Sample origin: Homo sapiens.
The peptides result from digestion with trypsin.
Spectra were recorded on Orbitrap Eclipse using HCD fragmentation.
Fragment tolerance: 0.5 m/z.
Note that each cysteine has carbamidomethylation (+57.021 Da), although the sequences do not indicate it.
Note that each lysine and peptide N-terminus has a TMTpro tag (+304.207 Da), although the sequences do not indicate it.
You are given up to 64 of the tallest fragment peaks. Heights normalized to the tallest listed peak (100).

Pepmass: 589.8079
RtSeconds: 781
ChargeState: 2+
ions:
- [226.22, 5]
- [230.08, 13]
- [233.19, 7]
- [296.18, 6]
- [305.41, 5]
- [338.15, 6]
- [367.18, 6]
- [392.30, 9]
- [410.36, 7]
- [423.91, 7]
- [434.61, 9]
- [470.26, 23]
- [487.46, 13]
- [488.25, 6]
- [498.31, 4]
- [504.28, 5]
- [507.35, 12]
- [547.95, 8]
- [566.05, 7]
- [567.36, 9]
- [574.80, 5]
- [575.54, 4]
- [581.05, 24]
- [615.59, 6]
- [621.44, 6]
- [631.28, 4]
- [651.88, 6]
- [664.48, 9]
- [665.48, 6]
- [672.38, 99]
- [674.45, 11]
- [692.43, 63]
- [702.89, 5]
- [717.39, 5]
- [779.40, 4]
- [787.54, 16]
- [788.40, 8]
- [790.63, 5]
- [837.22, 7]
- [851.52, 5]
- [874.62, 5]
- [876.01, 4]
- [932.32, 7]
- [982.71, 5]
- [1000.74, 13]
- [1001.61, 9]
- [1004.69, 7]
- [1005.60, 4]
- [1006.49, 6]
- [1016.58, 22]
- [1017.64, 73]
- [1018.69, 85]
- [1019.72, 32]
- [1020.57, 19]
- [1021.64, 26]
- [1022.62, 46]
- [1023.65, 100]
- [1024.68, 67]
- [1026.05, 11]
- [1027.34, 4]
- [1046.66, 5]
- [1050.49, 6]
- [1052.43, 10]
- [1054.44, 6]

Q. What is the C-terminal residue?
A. R, arginine.

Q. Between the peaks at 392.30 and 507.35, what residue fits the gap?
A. The difference is 115.05, which corresponds to aspartate (D), residue mass 115.03.

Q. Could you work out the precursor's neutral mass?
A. Neutral mass = 2 × (m/z − 1.00728) = 1177.601 Da.

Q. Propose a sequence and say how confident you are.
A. SDGGAPQSR 99%

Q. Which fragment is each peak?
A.
ion	m/z
y7	672.38
b5	692.43
precursor-H2O++	581.05
y4-NH3	470.26
y8	787.54
y4	487.46
b2	507.35
b5-H2O	674.45
b1	392.30
y8 13C	788.40
b8	1004.69
b4	621.44
b8 13C	1005.60

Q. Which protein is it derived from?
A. Myotubularin-related protein 5 (SBF1, O95248), residues 1624 to 1632.

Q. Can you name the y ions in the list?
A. y4, y7 and y8.

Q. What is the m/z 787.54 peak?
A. m/z: 787.54 | Ion: y8 | Description: the last 8 residues (DGGAPQSR), charge 1+